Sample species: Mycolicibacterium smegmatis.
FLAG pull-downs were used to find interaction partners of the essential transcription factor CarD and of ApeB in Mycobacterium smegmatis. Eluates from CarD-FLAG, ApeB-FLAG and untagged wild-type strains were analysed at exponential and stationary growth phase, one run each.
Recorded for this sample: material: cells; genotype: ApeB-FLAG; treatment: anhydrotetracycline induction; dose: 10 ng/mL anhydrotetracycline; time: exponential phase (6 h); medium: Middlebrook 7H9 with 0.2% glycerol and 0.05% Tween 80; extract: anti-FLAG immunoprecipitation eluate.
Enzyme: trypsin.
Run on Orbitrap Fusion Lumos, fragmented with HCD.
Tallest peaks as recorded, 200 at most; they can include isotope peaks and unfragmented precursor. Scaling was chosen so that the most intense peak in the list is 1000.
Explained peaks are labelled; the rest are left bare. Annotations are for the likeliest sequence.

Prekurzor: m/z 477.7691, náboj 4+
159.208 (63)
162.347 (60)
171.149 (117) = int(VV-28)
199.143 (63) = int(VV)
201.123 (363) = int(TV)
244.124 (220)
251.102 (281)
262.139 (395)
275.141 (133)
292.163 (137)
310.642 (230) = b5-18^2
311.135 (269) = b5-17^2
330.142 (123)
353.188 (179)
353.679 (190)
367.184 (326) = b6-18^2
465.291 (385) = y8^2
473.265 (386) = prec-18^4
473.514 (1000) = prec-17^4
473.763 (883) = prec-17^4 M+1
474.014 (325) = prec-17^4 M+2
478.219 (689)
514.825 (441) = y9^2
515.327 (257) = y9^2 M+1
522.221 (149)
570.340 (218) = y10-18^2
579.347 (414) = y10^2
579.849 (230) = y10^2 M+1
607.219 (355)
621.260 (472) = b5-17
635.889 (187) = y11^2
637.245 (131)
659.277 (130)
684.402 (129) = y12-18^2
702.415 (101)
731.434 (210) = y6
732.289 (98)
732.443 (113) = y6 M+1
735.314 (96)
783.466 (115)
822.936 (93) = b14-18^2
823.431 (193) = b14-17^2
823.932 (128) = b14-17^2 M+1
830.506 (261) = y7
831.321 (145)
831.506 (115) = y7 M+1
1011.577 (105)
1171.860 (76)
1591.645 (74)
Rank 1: QEKHDIEVVVDRLTVK
Confidence: very likely, 90%
Modifications: none
Matched intensity: 66%
Bonds covered: 6 of 15
Protein match: UvrABC system protein A (uvrA, A0QYW4)
Protein positions: 196-211
Protein's organism: Mycolicibacterium smegmatis
Residues the ladder does not order: Q1-D5, D11-K16